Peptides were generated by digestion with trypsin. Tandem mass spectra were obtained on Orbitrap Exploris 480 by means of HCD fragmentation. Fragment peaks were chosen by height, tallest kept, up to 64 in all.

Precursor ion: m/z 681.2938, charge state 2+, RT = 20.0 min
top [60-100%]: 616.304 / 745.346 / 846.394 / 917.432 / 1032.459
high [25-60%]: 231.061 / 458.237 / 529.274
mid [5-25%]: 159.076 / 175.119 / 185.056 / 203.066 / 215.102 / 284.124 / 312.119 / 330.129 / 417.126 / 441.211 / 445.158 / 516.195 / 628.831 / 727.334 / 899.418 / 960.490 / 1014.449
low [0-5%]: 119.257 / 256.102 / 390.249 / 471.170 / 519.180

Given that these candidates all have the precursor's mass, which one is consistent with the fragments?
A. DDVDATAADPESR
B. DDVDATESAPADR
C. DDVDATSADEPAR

Candidate B, DDVDATESAPADR.

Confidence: 0.99
Ion assignments:
159.076 int SA
175.119 y1
203.066 a2
215.102 int DV
231.061 b2
284.124 int PAD
312.119 b3-H2O
330.129 b3
441.211 y4-NH3
445.158 b4
458.237 y4
516.195 b5
529.274 y5
616.304 y6
727.334 y7-H2O
745.346 y7
846.394 y8
899.418 y9-H2O
917.432 y9
1014.449 y10-H2O
1032.459 y10